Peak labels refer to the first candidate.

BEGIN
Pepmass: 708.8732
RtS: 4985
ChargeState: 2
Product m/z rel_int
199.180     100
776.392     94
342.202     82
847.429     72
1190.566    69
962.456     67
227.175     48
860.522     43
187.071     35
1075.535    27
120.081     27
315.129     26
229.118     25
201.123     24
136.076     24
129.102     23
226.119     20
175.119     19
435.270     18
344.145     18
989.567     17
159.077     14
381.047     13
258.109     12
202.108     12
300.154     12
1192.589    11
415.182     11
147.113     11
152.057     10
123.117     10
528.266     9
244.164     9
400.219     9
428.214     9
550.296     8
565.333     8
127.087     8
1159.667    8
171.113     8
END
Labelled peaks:
175.119	y1 +R
435.270	y3 +FI
550.296	y4 +D
776.392	y6 +PE
847.429	y7 +A
962.456	y8 +D
1075.535	y9 +L
1190.566	y10 +D
227.175	b2 +LL
342.202	b3 +D
199.180	a2
201.123	int(LD-28)
229.118	int(LD)
300.154	int(LDA)
344.145	int(DLD)
415.182	int(DLDA)
120.081	F immonium
Likeliest peptide: LLDLDAPEDFIR
Confidence: very strong, 99%
Also possible: none found
Molecular formula: C64H101N15O21 | Monoisotopic mass: 1415.7296 Da | Precursor error: +1.6 ppm | Share of listed intensity explained: 67% | Bond coverage: 8 of 11 | Source protein: Clathrin heavy chain (CHC, D7FWD1) | Protein's organism: Ectocarpus siliculosus | Measured neutral mass: 1415.732 Da
Apparently also in the isolation window: DAAGLEPVVAYLAK, 2+, precursor 708.89. Ions: y1 147.113, b2 187.071, b3 258.109, b4 315.129, b5 428.214, y5 565.333, y8 860.522, y9 989.567, y11 1159.667

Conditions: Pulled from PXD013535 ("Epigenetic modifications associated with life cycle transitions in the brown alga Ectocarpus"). The sample is from Ectocarpus siliculosus. Recorded for this sample: strain: Ec32; material: histones from isolated nuclei; extract: acid-extracted histones, SDS-PAGE gel band, protease digest. The peptides come from proteins digested with trypsin. Fragmentation was carried out by HCD, with Q Exactive HF-X as the instrument.